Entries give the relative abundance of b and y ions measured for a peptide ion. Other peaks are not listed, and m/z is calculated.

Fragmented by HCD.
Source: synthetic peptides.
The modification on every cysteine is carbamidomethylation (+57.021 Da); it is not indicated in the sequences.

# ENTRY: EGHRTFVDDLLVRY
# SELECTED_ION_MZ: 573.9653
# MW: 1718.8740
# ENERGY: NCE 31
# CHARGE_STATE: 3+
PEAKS
275.671:70 "y4 2+"
324.130:50 "b3"
338.182:110 "y2"
364.677:230 "b6 2+"
414.212:160 "b7 2+"
437.251:740 "y3"
471.725:190 "b8 2+"
529.239:510 "b9 2+"
550.335:1000 "y4"
585.781:180 "b10 2+"
642.323:50 "b11 2+"
663.419:440 "y5"
698.883:130 "y11 2+"
728.347:230 "b6"
767.412:110 "y12 2+"
778.446:460 "y6"
827.416:60 "b7"
893.473:810 "y7"
942.443:50 "b8"
992.541:140 "y8"
1057.470:220 "b9"
1170.554:50 "b10"
END

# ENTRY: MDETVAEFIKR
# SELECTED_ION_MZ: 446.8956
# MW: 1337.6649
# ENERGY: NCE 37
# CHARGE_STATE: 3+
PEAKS
175.119:720 "y1"
247.075:150 "b2"
282.187:70 "y4 2+"
303.214:190 "y2"
346.708:30 "y5 2+"
376.117:20 "b3"
382.227:120 "y6 2+"
416.298:200 "y3"
431.761:30 "y7 2+"
477.165:20 "b4"
482.285:30 "y8 2+"
563.366:490 "y4"
692.409:390 "y5"
763.446:1000 "y6"
862.515:270 "y7"
963.562:140 "y8"
END

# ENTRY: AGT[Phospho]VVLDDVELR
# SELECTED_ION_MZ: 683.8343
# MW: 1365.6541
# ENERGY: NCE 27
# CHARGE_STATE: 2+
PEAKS
175.119:60 "y1"
288.203:60 "y2"
310.080:110 "b3"
409.148:50 "b4"
417.246:70 "y3"
479.764:40 "y8 2+"
508.217:60 "b5"
516.314:100 "y4"
631.341:170 "y5"
746.368:470 "y6"
859.452:1000 "y7"
958.520:880 "y8"
1057.589:110 "y9"
END

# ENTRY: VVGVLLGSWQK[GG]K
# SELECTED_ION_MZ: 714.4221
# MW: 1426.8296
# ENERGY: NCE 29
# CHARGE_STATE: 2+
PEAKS
147.113:70 "y1"
199.144:230 "b2"
256.166:460 "b3"
355.234:220 "b4"
389.251:150 "y2"
468.318:150 "b5"
480.767:40 "y7 2+"
517.309:80 "y3"
537.309:70 "y8 2+"
581.402:60 "b6"
586.843:40 "y9 2+"
615.354:100 "y10 2+"
638.424:20 "b7"
664.888:60 "y11 2+"
703.389:120 "y4"
790.421:180 "y5"
847.442:1000 "y6"
960.526:640 "y7"
1073.610:620 "y8"
1172.679:40 "y9"
1229.700:300 "y10"
1281.731:30 "b11"
1328.769:10 "y11"
END

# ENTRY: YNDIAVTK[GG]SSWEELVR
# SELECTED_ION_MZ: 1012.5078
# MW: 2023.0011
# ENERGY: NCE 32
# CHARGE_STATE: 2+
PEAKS
175.119:160 "y1"
274.187:50 "y2"
278.114:210 "b2"
387.271:60 "y3"
393.140:920 "b3"
506.225:90 "b4"
516.314:130 "y4"
577.262:150 "b5"
624.323:60 "y9 2+"
645.357:50 "y5"
674.846:50 "y10 2+"
676.330:40 "b6"
724.381:50 "y11 2+"
831.436:110 "y6"
918.468:270 "y7"
1005.500:640 "y8"
1247.638:380 "y9"
1348.686:1000 "y10"
1447.754:490 "y11"
1518.791:540 "y12"
END

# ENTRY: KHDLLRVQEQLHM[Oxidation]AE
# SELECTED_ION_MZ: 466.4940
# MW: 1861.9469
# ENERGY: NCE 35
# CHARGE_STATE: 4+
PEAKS
148.060:1000 "y1"
191.098:66 "b3 2+"
219.098:79 "y2"
266.161:184 "b2"
366.133:53 "y3"
381.188:171 "b3"
382.232:66 "b6 2+"
494.272:329 "b4"
494.929:39 "y12 3+"
495.796:303 "b8 2+"
499.948:461 "b12 3+"
503.192:92 "y4"
548.959:290 "b13 3+"
560.317:448 "b9 2+"
624.346:448 "b10 2+"
680.888:632 "b11 2+"
749.418:171 "b12 2+"
END

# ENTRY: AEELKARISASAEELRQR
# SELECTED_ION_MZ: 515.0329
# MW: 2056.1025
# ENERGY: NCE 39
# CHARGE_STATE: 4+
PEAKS
175.119:1000 "y1"
201.087:333 "b2"
286.158:37 "b5 2+"
286.685:333 "y4 2+"
303.178:74 "y2"
330.130:74 "b3"
351.206:148 "y5 2+"
494.762:74 "y8 2+"
496.274:333 "y13 3+"
530.281:74 "y9 2+"
538.973:481 "y14 3+"
573.797:111 "y10 2+"
576.667:519 "y15 3+"
619.682:704 "y16 3+"
630.339:111 "y11 2+"
662.696:259 "y17 3+"
END

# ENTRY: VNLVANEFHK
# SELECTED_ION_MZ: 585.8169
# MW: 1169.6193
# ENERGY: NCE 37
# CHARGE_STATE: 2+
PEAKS
147.113:50 "y1"
214.119:1000 "b2"
284.172:340 "y2"
327.203:280 "b3"
422.719:10 "y7 2+"
431.240:140 "y3"
560.283:50 "y4"
674.326:100 "y5"
745.363:410 "y6"
844.431:260 "y7"
957.515:120 "y8"
1071.558:30 "y9"
END

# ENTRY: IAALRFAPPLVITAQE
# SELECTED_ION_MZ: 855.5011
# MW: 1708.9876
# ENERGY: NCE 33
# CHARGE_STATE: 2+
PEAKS
148.060:20 "y1"
185.128:50 "b2"
256.166:40 "b3"
276.119:480 "y2"
347.156:170 "y3"
369.250:10 "b4"
420.758:350 "b8 2+"
448.204:140 "y4"
469.285:470 "b9 2+"
525.351:100 "b5"
525.827:530 "b10 2+"
561.288:80 "y5"
575.361:630 "b11 2+"
631.903:80 "b12 2+"
660.356:20 "y6"
672.419:80 "b6"
682.427:170 "b13 2+"
717.945:20 "b14 2+"
743.456:1000 "b7"
840.509:80 "b8"
870.493:20 "y8"
937.562:40 "b9"
967.546:270 "y9"
1050.646:740 "b10"
1149.714:910 "b11"
1262.798:460 "b12"
1341.753:20 "y12"
1363.846:170 "b13"
1434.883:260 "b14"
END

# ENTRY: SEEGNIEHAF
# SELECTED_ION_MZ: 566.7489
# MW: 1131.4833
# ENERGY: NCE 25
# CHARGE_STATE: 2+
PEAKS
166.086:120 "y1"
217.082:1000 "b2"
237.123:50 "y2"
346.124:170 "b3"
374.182:220 "y3"
403.146:30 "b4"
448.691:20 "b8 2+"
458.712:90 "y8 2+"
484.209:30 "b9 2+"
503.225:370 "y4"
517.189:40 "b5"
523.233:40 "y9 2+"
616.309:200 "y5"
630.273:40 "b6"
730.352:120 "y6"
759.316:10 "b7"
787.373:620 "y7"
896.374:20 "b8"
916.416:1000 "y8"
967.412:30 "b9"
END